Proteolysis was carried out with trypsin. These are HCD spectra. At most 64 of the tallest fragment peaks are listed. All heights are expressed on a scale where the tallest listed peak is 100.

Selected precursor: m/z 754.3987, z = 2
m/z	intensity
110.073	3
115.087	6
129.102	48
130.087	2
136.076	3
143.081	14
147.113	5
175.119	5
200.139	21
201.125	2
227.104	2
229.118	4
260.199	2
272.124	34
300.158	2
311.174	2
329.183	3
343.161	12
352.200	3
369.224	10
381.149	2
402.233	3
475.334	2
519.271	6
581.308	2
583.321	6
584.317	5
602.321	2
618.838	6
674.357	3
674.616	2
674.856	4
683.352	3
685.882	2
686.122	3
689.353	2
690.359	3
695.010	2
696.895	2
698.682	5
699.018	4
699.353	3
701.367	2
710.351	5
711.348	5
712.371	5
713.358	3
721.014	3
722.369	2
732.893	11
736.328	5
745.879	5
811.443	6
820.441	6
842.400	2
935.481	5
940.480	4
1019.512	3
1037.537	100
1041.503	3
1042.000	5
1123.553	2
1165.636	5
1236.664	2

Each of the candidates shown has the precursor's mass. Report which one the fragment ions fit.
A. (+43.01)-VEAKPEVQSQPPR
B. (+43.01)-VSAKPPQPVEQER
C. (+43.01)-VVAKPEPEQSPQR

Option A. Counting the matched b and y ions gives 16 for A, 3 for B and 3 for C.

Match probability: 0.99
Peak identities:
- a1, 115.087
- b1, 143.081
- y1, 175.119
- int(AK), 200.139
- int(EV-CO), 201.125
- int(PE), 227.104
- int(EV), 229.118
- b2, 272.124
- int(EAK-H2O), 311.174
- int(EAK), 329.183
- b3, 343.161
- y3-NH3, 352.200
- y3, 369.224
- y9^2, 519.271
- y10^2, 583.321
- y5, 584.317
- y11^2, 618.838
- y12-H2O^2, 674.357
- y12-H2O^2 13C, 674.856
- y12^2, 683.352
- y6, 712.371
- precursor-NH3^2, 745.879
- y7, 811.443
- y8, 940.480
- y9, 1037.537
- y10, 1165.636
- y11, 1236.664